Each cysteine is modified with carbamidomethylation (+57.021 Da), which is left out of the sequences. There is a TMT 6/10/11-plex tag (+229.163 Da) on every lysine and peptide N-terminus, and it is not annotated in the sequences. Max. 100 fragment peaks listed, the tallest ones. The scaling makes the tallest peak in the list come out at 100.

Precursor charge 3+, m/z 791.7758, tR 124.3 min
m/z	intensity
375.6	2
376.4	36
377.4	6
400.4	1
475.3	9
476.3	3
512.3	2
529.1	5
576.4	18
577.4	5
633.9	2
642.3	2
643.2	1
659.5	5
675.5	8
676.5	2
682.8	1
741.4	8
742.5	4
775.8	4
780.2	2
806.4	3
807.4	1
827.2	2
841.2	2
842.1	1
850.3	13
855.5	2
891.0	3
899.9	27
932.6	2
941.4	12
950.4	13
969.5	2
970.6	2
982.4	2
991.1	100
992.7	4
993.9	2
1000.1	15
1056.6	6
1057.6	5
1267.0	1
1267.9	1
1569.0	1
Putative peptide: AVELVNNSPIDGEMVTVK
Assignment confidence: 0.99
Modifications: only the fixed ones
Chemical formula: C98[13C]8H179N23[15N]2O33S
Monoisotopic mass: 2372.3027 Da
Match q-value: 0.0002
Source protein: Epsin (PAPYR_635, A0ABQ8UU48)
Residues: 665-682
Measured neutral mass: 2372.306 Da
Order taken from the database: A1-V5, P9-D11, G12-E13
Interpreted peaks:
- y1, 376.4
- y1 iso1, 377.4
- y2, 475.3
- y2 iso1, 476.3
- b3-NH3, 512.3
- y3, 576.4
- y10^2, 659.5
- y4, 675.5
- y4 iso1, 676.5
- b5, 741.4
- b5 iso1, 742.5
- y5, 806.4
- y5 iso1, 807.4
- b14^2, 850.3
- b6, 855.5
- b15^2, 899.9
- b16-H2O^2 or b16-NH3^2, 941.4
- b16^2, 950.4
- b7, 969.5
- b7 iso1, 970.6
- y7, 992.7
- b8, 1056.6
- b8 iso1, 1057.6

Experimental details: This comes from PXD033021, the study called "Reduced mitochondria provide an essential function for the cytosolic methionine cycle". Sample source (organism): Paratrimastix pyriformis. Differential centrifugation fractions (9 pellets plus cytosol); SP3 trypsin digestion; TMT10plex labelling; pooled and high-pH reversed-phase fractionated into 8 fractions; nanoLC on 50 cm EASY-Spray column, Orbitrap Fusion SPS-MS3. Protein cleavage by trypsin. The fragmentation method was CID, and the measurements were made on Orbitrap Fusion. Low-resolution MS/MS; allow 0.5 m/z on fragment masses.